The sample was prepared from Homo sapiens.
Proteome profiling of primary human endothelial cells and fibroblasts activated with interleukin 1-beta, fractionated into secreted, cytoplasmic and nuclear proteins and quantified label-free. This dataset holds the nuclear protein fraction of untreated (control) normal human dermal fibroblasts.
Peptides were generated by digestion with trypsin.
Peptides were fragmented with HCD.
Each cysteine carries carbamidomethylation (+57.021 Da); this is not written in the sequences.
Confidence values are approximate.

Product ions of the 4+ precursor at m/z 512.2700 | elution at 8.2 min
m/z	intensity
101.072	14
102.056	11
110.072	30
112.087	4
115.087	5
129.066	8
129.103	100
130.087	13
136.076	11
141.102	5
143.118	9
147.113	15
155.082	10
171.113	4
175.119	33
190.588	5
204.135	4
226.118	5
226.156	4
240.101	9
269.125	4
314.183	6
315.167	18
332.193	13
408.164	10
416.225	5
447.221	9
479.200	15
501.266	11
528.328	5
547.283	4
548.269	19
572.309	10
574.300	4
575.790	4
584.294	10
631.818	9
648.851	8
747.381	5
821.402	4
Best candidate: KADSVANQGTKVEGITN(+0.98)QGK - 80%
Peak identities: 147.113 y1, 204.135 y2, 332.193 y3, 447.221 y4, 548.269 y5, 315.167 b3, 501.266 b5, 572.309 b6, 129.103 y1-H2O, 130.087 y1-NH3, 314.183 y3-H2O, 101.072 immonium Q, 102.056 immonium E